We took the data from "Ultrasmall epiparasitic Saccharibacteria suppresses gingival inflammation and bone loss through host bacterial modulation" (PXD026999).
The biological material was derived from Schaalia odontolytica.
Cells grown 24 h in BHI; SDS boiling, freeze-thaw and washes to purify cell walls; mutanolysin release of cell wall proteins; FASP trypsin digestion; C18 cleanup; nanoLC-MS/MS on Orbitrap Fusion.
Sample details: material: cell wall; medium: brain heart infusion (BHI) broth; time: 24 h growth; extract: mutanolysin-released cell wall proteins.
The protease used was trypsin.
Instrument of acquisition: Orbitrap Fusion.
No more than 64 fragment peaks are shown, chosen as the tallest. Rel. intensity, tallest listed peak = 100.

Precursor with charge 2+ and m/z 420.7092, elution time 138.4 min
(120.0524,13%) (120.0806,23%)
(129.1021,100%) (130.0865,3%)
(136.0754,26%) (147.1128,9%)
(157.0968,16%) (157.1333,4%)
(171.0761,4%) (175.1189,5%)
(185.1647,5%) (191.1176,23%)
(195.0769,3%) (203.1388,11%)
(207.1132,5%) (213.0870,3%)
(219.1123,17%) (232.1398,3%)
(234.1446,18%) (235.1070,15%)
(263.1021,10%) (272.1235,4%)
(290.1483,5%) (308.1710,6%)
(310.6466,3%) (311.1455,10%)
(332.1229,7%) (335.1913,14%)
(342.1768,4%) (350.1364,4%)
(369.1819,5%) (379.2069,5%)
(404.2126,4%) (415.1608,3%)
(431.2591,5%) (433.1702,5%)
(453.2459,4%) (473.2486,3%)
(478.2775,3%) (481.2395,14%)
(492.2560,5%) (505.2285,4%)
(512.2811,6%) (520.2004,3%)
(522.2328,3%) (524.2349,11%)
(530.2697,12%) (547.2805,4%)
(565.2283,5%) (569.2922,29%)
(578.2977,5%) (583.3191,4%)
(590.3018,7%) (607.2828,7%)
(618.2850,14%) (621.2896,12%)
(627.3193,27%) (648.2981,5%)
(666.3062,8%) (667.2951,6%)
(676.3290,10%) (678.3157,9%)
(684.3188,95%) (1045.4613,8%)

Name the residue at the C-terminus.
Lysine, symbol K.

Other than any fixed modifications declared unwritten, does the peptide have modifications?
Modifications to report: none.

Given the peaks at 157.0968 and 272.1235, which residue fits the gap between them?
Here the gap is 115.0267, a match for aspartate (D) with its residue mass of 115.0269.

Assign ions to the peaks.
mz,ion
129.1021,a2
684.3188,y6
569.2922,y5
120.0806,imm F
234.1446,y2
157.0968,b2
235.1070,int(FS)
335.1913,y3
263.1021,int(DF)
147.1128,y1
666.3062,y6-H2O
332.1229,int(DFS-H2O)
667.2951,y6-NH3
207.1132,int(FS-CO)
272.1235,b3
350.1364,int(DFS)
404.2126,y4-H2O
130.0865,y1-NH3

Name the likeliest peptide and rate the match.
GVDFSTSK (very high)

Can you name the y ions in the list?
y1, y2, y3, y5 and y6.

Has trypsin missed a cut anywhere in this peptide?
No missed cleavages.

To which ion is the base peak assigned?
m/z 129.1021, ion a2, the first 2 residues (GV), charge 1+, minus CO.

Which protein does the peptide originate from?
Aminopeptidase (CYJ22_04945, A0A2I1I0T7), residues 343 to 350; it is shared, with other genes numbering 3.